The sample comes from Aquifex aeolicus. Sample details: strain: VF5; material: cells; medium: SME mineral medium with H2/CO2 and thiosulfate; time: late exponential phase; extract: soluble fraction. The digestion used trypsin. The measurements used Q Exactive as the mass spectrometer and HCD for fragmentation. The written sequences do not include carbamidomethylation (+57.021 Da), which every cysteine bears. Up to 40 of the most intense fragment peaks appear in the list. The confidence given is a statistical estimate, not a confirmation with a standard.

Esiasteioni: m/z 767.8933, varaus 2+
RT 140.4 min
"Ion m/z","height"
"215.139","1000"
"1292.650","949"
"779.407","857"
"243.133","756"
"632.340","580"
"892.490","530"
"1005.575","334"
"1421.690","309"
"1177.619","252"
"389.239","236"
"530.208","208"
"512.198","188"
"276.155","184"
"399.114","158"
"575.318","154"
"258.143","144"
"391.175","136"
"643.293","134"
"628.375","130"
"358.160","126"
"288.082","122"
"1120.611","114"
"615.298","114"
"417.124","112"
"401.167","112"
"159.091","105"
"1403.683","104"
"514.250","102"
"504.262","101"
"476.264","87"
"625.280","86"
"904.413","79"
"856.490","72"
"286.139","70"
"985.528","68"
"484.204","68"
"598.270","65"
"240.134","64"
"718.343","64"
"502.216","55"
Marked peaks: immonium W 159.091, a(2) 215.139, b(2) 243.133, y(2)-H2O 258.143, y(2) 276.155, internal GDL 286.139, internal DGD 288.082, b(3) 358.160, y(3) 389.239, internal FGW 391.175, internal DGDL 401.167, internal EDGD 417.124, a(5) 502.216, internal LFGW 504.262, b(5)-H2O 512.198, b(5) 530.208, y(4) 575.318, a(6) 615.298, b(6)-H2O 625.280, y(5) 632.340, b(6) 643.293, y(6) 779.407, y(7) 892.490, y(8) 1005.575, y(9) 1120.611, y(10) 1177.619, y(11) 1292.650, y(12)-H2O 1403.683, y(12) 1421.690
Proposed peptide: IEDGDLLFGWIEK
Confidence in the match: 0.99
Modified residues: none; Molecular formula: C72H107N15O22; Error: +0.3 ppm; Matched intensity: 90%; Backbone bonds with an ion: 11 of 12; Source protein: Heterodisulfide reductase subunit C (hdrC, O66717); Position in protein: 165-177; Precursor neutral mass: 1533.772 Da